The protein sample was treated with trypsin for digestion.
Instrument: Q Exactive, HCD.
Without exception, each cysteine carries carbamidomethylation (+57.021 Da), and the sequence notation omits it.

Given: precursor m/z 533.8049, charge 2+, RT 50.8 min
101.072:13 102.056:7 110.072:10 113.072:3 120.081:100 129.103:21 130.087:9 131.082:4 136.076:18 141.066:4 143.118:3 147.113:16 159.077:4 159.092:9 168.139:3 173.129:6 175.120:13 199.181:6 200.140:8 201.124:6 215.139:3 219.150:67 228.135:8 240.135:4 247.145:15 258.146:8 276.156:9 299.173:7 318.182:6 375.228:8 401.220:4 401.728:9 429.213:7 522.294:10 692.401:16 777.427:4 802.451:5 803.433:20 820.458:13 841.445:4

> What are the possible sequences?
FVQGIFVEK (near certain, 99%)

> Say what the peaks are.
101.072 immonium Q, 102.056 immonium E, 120.081 immonium F, 129.103 y1-H2O, 130.087 y1-NH3, 147.113 y1, 200.140 int(VQ-CO), 219.150 a2, 228.135 int(VQ), 247.145 b2, 258.146 y2-H2O, 276.156 y2, 299.173 int(QGI), 318.182 int(GIF), 375.228 y3, 401.728 y7-H2O++, 522.294 y4, 692.401 y6, 802.451 y7-H2O, 803.433 y7-NH3, 820.458 y7

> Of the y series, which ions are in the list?
y1, y2, y3, y4, y6 and y7.

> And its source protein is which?
Ras-related protein Rap-1A (RAP1A, P62834), residues 23 to 31 (other genes whose proteins hold it: 2).